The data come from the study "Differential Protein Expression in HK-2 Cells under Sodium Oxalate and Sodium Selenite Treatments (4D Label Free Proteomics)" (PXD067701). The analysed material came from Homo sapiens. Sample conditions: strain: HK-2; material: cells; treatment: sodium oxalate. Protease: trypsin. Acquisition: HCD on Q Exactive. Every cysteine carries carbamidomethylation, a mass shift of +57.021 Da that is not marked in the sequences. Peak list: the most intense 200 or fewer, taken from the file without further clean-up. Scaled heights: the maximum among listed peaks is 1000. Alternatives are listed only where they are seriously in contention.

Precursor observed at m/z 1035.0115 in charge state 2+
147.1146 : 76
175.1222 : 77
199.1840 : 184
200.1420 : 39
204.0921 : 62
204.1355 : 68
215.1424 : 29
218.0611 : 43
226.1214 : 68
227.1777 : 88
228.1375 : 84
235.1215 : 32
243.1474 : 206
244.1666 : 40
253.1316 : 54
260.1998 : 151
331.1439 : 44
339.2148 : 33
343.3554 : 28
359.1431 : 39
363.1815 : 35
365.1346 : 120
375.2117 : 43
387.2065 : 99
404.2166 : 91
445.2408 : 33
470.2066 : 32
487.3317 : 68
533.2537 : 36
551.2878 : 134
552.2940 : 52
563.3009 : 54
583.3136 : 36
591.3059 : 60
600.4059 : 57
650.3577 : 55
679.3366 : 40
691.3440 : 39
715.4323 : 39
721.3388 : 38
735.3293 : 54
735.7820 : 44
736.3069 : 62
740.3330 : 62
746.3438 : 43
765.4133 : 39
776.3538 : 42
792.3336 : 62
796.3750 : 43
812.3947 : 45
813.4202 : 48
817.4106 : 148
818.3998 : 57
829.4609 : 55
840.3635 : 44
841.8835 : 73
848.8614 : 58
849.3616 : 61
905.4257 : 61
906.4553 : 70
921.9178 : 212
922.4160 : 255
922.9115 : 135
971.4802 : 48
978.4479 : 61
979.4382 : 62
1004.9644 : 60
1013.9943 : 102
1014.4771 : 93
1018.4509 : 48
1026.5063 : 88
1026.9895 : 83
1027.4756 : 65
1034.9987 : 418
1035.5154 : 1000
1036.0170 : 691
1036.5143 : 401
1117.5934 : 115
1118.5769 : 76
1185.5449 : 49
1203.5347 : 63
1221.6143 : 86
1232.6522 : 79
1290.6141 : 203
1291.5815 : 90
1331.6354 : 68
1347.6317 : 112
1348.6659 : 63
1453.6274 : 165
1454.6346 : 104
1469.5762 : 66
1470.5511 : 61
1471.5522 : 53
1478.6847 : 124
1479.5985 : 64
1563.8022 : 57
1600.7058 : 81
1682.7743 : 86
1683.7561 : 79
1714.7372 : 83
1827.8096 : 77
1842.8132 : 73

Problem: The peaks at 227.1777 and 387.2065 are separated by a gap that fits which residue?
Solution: The gap equals 160.0288 and corresponds to cysteine (C) with carbamidomethylation, which has a residue mass of 160.0306.

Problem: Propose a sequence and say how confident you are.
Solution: LICGFMDDCKNDINILK - firm

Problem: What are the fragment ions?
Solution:
mz,ion
1034.9987,precursor^2
922.4160,y15^2+i
921.9178,y15^2
199.1840,a2
260.1998,y2
922.9115,y15^2+2i
1478.6847,y12
1117.5934,y9
1347.6317,y11
387.2065,b3
227.1777,b2
1682.7743,y14
1232.6522,y10
147.1146,y1
1842.8132,y15
841.8835,y14^2
487.3317,y4
1469.5762,b12
978.4479,y16^2
849.3616,b14^2+i
591.3059,b5
848.8614,b14^2
600.4059,y5
829.4609,y7
563.3009,a5
331.1439,int. ICG
840.3635,b14-NH3^2
715.4323,y6